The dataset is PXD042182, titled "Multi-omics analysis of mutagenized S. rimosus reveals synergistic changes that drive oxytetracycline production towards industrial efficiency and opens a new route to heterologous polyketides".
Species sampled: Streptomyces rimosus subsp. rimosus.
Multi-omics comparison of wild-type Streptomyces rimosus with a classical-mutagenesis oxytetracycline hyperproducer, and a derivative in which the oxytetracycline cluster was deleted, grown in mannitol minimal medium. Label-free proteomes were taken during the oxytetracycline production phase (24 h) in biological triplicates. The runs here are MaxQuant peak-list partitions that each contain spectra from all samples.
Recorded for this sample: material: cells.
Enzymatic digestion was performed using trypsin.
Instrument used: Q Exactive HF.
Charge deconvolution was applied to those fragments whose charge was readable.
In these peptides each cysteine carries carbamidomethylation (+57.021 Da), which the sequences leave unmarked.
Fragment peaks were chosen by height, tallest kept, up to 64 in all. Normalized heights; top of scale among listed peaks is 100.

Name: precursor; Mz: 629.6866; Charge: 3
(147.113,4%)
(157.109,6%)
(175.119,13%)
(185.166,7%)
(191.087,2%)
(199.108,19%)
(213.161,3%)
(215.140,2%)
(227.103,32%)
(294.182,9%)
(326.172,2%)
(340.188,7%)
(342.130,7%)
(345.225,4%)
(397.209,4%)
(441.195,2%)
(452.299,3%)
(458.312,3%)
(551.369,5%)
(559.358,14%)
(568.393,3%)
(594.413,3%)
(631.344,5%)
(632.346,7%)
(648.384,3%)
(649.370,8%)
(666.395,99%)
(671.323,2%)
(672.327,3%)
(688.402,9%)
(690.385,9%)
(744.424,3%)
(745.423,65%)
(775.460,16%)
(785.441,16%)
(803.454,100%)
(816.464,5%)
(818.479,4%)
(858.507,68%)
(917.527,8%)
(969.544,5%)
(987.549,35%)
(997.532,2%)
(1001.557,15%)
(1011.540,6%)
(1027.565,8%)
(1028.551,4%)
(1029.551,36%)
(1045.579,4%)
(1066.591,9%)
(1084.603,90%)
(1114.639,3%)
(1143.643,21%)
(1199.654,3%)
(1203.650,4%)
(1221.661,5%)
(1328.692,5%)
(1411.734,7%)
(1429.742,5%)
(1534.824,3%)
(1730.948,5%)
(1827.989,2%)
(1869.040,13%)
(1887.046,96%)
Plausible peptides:
1) RPVVVDHPELGETIAVR (confidence 0.99)
Modified residues: none; Molecular formula: C83H139N25O25; Precursor mass error: +0.3 ppm; Backbone bonds with an ion: 14 of 16; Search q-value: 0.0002; Protein: Dihydrolipoamide acetyltransferase component of pyruvate dehydrogenase complex (dlaT, A0ABY3Z7Y8); Species: Streptomyces rimosus
Ions assigned:
ion	m/z
y1	175.119
y3	345.225
y4	458.312
y5	559.358
y6	688.402
y7	745.423
y8	858.507
y9	987.549
y10	1084.603
y11	1221.661
y14	1534.824
y16	1730.948
b4	452.299
b5	551.369
b6	666.395
b7	803.454
b9	1029.551
b11	1199.654
b12	1328.692
b13	1429.742
y1-18	157.109
y9-18	969.544
y10-18	1066.591
y11-18	1203.650
b6-18	648.384
b6-17	649.370
b7-18	785.441
b9-18	1011.540
b13-18	1411.734
a7	775.460
a9	1001.557
precursor	1887.046
int. PE-28	199.108
int. TI	215.140
int. PE	227.103
int. PEL	340.188
int. PELG	397.209